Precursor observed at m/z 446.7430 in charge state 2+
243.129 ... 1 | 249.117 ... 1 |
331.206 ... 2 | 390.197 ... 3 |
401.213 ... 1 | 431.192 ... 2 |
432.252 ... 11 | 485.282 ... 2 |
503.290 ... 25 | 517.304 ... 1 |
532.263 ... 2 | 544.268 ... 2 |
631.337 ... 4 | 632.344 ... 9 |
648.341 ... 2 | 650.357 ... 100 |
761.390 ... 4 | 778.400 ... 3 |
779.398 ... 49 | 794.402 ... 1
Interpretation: IEFATVGR [high]
Precursor error: -11.2 ppm | Share of listed intensity explained: 92% | Organism: Periconia digitata | Measured neutral mass: 891.471 Da
Peak annotations:
ion	m/z
y3	331.206
y4	432.252
y5	503.290
y6	650.357
y7	779.398
b2	243.129
b3	390.197
y5-18	485.282
y6-18	632.344
y7-18	761.390
b5-18	544.268

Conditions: The sample was obtained from Periconia digitata. The sample: strain: Y3 (CNCM I-4278); material: mycelium. enzyme=trypsin. Run on timsTOF Pro.